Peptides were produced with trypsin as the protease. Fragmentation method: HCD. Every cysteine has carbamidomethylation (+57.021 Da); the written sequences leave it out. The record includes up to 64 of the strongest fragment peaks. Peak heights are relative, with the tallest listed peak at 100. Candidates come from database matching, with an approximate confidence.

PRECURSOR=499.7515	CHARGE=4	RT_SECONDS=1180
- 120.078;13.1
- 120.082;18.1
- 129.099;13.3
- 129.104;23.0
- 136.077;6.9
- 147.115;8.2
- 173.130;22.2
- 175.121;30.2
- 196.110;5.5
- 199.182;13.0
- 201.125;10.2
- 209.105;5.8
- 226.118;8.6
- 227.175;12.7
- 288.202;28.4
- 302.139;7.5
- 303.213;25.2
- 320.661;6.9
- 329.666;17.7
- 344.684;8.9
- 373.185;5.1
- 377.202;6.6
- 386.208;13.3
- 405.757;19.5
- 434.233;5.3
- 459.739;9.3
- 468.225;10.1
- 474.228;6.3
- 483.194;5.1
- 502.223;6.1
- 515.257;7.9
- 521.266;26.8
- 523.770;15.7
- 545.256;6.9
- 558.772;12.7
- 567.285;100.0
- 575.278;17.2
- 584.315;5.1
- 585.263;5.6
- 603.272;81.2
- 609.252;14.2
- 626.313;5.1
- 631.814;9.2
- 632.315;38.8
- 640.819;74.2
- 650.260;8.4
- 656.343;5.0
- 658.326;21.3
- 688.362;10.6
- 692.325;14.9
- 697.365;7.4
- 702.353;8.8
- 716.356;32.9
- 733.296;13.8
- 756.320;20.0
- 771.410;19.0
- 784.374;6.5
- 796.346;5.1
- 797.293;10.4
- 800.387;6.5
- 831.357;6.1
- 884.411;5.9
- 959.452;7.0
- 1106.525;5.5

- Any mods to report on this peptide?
  No, nothing to report.

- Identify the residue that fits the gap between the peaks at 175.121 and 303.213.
  A residue mass of 128.095, that of lysine (K), matches the observed gap of 128.092.

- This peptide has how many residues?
  16 residues long.

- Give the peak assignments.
  175.121 is y1 +R; 303.213 is y2 +K; 459.739 is y7++; 523.770 is y8++ +Q; 567.285 is y9++ +S; 640.819 is y10++ +F; 697.365 is y11++ +I; 632.315 is y15+++; 474.228 is b4; 603.272 is b5 +E; 302.139 is b5++; 716.356 is b6 +I; 515.257 is y8-NH3++; 558.772 is y9-NH3++; 631.814 is y10-H2O++; 688.362 is y11-H2O++; 585.263 is b5-H2O; 575.278 is a5; 502.223 is internal SREE; 120.082 is Imm-F

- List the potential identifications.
  TSREEIFSQNRESEKR (secure)

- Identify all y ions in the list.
  y1, y2, y7, y8, y9, y10, y11 and y15.

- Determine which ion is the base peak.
  The identity of the m/z 567.285 peak is y9++: the last 9 residues (SQNRESEKR), charge 2+.